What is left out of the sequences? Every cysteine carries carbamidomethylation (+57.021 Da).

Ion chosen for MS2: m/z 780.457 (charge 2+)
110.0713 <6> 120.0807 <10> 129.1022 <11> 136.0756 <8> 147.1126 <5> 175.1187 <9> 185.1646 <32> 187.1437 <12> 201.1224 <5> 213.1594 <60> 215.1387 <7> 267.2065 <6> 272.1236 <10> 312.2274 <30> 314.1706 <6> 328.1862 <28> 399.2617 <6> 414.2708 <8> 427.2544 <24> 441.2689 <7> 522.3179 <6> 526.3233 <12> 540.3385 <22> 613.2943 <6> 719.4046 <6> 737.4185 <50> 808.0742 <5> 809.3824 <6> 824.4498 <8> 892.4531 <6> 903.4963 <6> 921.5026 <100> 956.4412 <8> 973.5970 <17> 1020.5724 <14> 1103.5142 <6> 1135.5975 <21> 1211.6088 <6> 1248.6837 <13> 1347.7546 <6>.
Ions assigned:
147.1126 → y1
414.2708 → y4
737.4185 → y7
824.4498 → y8
921.5026 → y9
1020.5724 → y10
1135.5975 → y11
1248.6837 → y12
1347.7546 → y13
213.1594 → b2
312.2274 → b3
540.3385 → b5
129.1022 → y1-H2O
719.4046 → y7-H2O
903.4963 → y9-H2O
185.1646 → a2
328.1862 → internal VLD
427.2544 → internal VLDV
441.2689 → internal IVLD
Sequences that fit:
1. VIVLDVPSPPEGPLK (prob. 0.99)
Mods: none; Formula: C73H122N16O21; Theoretical neutral mass: 1558.8970 Da; Backbone bonds with an ion: 9 of 14; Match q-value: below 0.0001; Order taken from the database: V1-I2, P9-E11, G12-L14

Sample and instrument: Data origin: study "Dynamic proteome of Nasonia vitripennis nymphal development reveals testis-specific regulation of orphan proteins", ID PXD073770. Sample source (organism): Nasonia vitripennis. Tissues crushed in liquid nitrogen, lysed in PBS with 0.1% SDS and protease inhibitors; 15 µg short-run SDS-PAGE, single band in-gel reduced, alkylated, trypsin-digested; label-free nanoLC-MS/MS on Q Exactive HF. Proteolytic enzyme: trypsin. The instrument was Q Exactive HF.